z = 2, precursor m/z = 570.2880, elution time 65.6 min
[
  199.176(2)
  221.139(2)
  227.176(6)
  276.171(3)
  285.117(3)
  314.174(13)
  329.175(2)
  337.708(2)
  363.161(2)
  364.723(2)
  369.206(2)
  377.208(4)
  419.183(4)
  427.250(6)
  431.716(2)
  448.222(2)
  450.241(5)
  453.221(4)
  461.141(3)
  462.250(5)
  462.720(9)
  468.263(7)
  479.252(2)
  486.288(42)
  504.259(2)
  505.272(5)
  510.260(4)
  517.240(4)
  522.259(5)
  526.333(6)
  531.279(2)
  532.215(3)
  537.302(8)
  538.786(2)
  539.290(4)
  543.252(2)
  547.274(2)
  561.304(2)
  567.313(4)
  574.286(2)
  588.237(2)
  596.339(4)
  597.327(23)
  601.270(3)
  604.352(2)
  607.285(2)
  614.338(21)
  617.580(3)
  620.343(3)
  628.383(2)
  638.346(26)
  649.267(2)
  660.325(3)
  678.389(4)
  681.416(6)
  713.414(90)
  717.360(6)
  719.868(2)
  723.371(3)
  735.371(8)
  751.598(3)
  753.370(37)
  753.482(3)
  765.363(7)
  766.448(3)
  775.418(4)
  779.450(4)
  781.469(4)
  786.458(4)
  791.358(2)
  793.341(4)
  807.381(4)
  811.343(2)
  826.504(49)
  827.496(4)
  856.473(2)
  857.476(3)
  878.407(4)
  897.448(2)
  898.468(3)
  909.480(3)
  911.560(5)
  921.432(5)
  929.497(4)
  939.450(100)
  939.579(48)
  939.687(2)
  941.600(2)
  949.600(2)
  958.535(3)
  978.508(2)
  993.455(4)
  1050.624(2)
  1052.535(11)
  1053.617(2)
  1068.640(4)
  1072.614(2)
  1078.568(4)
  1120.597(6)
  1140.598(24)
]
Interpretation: SLWDTFKDK, 0.99
Mods: none
Formula: C53H78N12O16
Explained intensity: 26%
Protein's organism: Homo sapiens
Observed mass: 1138.561 Da
Order not shown by the fragments: F6-D8
Peak annotations: y4 537.302; y5 638.346; y6 753.370; y7 939.450; y8 1052.535; b8 993.455; y5-H2O 620.343; y6-H2O 735.371; y7-H2O 921.432
Another precursor seems to contribute: AELIVQPELK [z=2] - b4 427.250; y4 486.288; y6 713.414; y8 939.579

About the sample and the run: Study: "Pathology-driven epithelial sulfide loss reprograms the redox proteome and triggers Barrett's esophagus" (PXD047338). Sample source (organism): Homo sapiens. The study examines protein persulfidation and total proteome changes in esophageal epithelium across healthy squamous, reflux-exposed (GERD) and metaplastic (Barrett's esophagus) tissue from patients. Experimental models altering hydrogen sulfide levels are also used. Proteolytic enzyme: trypsin. The spectra were recorded on timsTOF Pro 2.